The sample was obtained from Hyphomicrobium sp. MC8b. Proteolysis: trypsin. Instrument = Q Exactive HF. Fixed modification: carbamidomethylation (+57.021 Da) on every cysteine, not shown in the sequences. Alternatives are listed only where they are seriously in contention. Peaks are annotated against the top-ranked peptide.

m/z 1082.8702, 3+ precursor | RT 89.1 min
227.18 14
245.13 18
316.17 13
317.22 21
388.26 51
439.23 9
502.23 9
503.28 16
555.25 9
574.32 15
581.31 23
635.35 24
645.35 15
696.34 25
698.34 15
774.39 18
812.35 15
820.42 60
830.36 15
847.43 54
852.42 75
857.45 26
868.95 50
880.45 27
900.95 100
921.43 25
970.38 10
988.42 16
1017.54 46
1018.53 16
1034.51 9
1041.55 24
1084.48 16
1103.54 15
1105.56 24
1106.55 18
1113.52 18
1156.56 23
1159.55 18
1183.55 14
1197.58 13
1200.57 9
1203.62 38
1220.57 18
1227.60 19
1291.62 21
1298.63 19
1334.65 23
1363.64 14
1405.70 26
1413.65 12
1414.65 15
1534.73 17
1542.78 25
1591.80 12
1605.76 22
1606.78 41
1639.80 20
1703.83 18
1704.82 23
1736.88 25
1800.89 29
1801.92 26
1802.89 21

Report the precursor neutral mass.
3245.589 Da [(m/z − 1.00728) × 3].

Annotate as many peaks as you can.
- y3, 317.22
- y4, 388.26
- y5, 503.28
- y6, 574.32
- y7, 645.35
- y8, 774.39
- y9, 921.43
- y10, 1034.51
- y11, 1105.56
- y12, 1220.57
- y13, 1291.62
- y16, 1606.78
- y17, 1703.83
- y17 2+, 852.42
- y18, 1800.89
- y18 2+, 900.95
- b9, 830.36
- b11, 988.42
- b13, 1200.57
- y11-CH4SO, 1041.55
- y16-CH4SO, 1542.78
- y17-CH4SO 2+, 820.42
- y18-CH4SO, 1736.88
- y18-CH4SO 2+, 868.95
- b6-H2O, 555.25
- b9-H2O, 812.35
- int. PFA, 316.17
- int. PPPF, 439.23
- int. PFAAD, 502.23
- int. PPPFAA, 581.31
- y17 iso1, 1704.82

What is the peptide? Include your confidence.
GAVDETGAEASIVFVPPPFAADAIM[+15.9949]EAADAGIK (confidence 99%)